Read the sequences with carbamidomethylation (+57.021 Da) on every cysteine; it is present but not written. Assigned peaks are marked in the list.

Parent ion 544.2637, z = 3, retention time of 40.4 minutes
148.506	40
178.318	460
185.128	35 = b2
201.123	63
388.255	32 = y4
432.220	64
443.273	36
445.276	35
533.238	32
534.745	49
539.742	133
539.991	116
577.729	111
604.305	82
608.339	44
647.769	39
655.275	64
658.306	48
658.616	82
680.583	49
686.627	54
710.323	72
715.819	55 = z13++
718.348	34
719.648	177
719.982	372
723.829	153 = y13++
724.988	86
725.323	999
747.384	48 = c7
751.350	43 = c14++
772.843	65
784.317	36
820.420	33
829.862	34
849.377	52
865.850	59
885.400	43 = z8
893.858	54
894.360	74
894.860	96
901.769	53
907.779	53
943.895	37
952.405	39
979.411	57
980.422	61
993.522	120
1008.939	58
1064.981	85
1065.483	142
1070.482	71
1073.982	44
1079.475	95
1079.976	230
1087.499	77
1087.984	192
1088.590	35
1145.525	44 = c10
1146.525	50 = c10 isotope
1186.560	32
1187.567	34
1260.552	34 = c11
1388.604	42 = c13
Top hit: ALSEVTEHCTDAGLK
Confidence in the match: 90%
PTMs: only the fixed ones
Formula: C67H111N19O26S
Theoretical neutral mass: 1629.7668 Da
Matched intensity: 10%
Order not fixed by the main ion series: A1-L2, S3-E7, H8-T10, A12-G13

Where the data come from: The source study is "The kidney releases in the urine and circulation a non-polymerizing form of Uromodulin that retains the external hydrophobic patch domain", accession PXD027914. Immunoprecipitation with anti-THP+EHP antibody; urea denaturation, TCEP reduction, chloroacetamide alkylation, PNGase F deglycosylation, trypsin/LysC or chymotrypsin digestion, C18 cleanup; Orbitrap Fusion Lumos (CID or EThcD) or Exploris 480 with FAIMS. The sample: organism: Homo sapiens; method: Orbitrap Fusion Lumos, trypsin digest, EThcD. Proteins were digested with trypsin. Method used for fragmentation: EThcD.